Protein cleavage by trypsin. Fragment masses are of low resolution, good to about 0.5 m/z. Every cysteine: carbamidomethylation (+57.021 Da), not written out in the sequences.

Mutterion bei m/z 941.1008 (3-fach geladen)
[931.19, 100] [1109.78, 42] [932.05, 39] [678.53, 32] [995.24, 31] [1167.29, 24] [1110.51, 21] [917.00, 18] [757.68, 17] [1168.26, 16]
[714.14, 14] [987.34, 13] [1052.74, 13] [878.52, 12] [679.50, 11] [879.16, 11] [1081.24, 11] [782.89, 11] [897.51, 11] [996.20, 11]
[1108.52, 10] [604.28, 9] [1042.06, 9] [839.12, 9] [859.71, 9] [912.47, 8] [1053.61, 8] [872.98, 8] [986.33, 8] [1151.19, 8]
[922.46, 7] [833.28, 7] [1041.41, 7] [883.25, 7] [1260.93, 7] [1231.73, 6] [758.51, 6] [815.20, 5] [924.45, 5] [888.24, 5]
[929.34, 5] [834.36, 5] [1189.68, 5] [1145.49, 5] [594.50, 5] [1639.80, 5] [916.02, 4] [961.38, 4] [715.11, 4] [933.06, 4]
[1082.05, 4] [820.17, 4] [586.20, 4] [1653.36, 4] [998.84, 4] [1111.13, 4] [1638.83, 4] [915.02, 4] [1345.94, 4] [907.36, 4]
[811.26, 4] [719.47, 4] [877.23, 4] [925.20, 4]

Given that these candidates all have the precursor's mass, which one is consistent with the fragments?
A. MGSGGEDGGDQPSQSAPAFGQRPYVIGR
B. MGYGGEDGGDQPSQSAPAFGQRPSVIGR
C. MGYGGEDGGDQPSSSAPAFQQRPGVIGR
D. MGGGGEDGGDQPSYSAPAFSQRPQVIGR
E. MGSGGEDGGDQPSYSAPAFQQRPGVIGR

Result: D, MGGGGEDGGDQPSYSAPAFSQRPQVIGR.

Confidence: confident
Annotation: y10^2+ (594.50), y12^2+ (678.53), y13^2+ (714.14), y14^2+ (757.68), y15^2+ (839.12), y17^2+ (931.19), y18^2+ (995.24), y19^2+ (1052.74), y20^2+ (1081.24), y21^2+ (1109.78), y22^2+ (1167.29), y23^2+ (1231.73), y25^3+ (859.71), y26^3+ (878.52), y27^2+ (1345.94), y27^3+ (897.51), b7 (604.28), b10 (833.28), b11 (961.38), b13 (1145.49), b21^2+ (998.84), b24^2+ (1189.68), b7-H2O (586.20), b10-H2O (815.20), b12-NH3 (1041.41)